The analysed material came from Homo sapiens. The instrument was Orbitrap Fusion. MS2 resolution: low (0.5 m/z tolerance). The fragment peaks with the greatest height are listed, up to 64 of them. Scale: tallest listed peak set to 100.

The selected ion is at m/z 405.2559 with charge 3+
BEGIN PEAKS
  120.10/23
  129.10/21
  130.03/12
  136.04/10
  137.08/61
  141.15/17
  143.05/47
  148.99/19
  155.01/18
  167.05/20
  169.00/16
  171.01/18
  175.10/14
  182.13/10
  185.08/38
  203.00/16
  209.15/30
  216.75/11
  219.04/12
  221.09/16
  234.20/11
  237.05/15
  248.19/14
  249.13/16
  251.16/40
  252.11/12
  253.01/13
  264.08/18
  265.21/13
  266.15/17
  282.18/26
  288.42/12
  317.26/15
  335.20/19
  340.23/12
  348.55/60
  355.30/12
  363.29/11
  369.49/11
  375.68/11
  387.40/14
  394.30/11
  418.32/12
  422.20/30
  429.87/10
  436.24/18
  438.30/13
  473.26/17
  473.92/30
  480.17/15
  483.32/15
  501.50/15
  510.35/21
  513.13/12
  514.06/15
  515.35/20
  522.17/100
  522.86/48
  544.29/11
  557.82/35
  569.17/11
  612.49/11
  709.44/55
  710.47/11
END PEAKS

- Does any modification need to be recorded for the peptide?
  Yes, the peptide carries a heavy SILAC label on R5, a heavy SILAC label on K9 and a heavy SILAC label on R11.

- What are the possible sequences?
  VAPAR[+10.0083]PPPK[+8.0142]PR[+10.0083], 99%

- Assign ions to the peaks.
  y9^2 522.17, y9^3 348.55, y6 709.44, a2 143.05, y1 185.08, y10^2 557.82, y8^2 473.92, y2 282.18, y4 515.35, b2 171.01, y7^2 438.30, y3 418.32, y6^2 355.30, y6 isotope 710.47